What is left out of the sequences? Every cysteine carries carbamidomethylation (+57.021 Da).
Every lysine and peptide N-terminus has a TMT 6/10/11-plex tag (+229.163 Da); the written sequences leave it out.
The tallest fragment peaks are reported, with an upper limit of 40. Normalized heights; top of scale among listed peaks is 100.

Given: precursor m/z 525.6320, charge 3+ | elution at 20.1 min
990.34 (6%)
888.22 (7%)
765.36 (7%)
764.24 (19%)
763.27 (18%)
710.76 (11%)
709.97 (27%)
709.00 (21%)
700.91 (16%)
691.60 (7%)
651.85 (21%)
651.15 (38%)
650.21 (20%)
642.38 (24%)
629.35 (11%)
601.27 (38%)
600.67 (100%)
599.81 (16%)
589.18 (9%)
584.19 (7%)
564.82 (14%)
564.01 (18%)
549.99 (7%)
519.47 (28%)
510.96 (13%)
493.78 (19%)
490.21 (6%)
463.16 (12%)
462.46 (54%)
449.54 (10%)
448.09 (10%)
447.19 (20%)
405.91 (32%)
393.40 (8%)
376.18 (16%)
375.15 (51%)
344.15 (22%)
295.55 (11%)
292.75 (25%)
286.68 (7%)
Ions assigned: 375.15 is y3+ +TVR, 490.21 is y4+ +D, 589.18 is y5+ +V, 286.68 is b3++ +SVR, 344.15 is b4++ +D, 600.67 is b9++, 651.15 is b10++ +T, 700.91 is b11++ +V, 642.38 is b10-H2O++, 376.18 is y3+ iso1
Leading candidate: SVRDVAEVDTVR
Reliability: 99%
Modifications: only the fixed ones
Monoisotopic mass: 1573.8627 Da
Precursor error: +7.3 ppm
Bond coverage: 7 of 11
Protein: Plectin (PLEC, Q15149)
Protein's organism: Homo sapiens
Neutral mass: 1573.874 Da
Stretches of unproven order: S1-R3, V5-E7

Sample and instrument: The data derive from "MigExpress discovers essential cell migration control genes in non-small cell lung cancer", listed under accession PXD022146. Source organism: Homo sapiens. Cleavage enzyme: trypsin. Acquisition details: instrument Orbitrap Fusion Lumos, fragmentation CID. Expect fragment mass errors of up to 0.5 m/z.